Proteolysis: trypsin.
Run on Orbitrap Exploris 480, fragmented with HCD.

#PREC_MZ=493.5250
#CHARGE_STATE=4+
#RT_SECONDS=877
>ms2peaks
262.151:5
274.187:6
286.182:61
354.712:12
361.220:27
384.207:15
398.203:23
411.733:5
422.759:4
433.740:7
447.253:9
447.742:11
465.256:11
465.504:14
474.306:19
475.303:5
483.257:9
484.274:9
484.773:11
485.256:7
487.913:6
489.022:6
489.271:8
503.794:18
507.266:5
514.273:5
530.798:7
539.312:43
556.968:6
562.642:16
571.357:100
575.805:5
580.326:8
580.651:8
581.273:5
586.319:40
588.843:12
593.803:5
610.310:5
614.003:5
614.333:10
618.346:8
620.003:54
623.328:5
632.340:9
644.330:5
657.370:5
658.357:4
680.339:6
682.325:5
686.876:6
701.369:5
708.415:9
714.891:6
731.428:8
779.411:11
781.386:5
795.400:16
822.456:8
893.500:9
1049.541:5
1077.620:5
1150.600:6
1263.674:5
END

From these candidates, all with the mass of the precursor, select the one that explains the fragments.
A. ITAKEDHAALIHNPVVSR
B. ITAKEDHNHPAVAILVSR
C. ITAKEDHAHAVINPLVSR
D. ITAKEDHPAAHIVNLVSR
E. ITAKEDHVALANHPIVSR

E - ITAKEDHVALANHPIVSR. How many b and y ions does each candidate match? 12 for A, 13 for B, 14 for C, 13 for D and 26 for E.

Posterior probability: 99%
Fragment ions: y2 = 262.151; y6++ = 354.712; y3 = 361.220; b7++ = 398.203; y7++ = 411.733; y8++ = 447.253; b8++ = 447.742; y17++++ = 465.256; y17++++ iso1 = 465.504; y4 = 474.306; b9++ = 483.257; precursor-H2O++++ = 489.022; precursor-NH3++++ = 489.271; y9++ = 503.794; b10-H2O++ = 530.798; y10++ = 539.312; y15+++ = 562.642; y5 = 571.357; y11-NH3++ = 580.326; y16+++ = 586.319; y11++ = 588.843; y17+++ = 620.003; b12-H2O++ = 623.328; b12++ = 632.340; y12++ = 657.370; y6 = 708.415; y13++ = 714.891; y14++ = 779.411; b7 = 795.400; y7 = 822.456; y8 = 893.500; y10 = 1077.620; b12 = 1263.674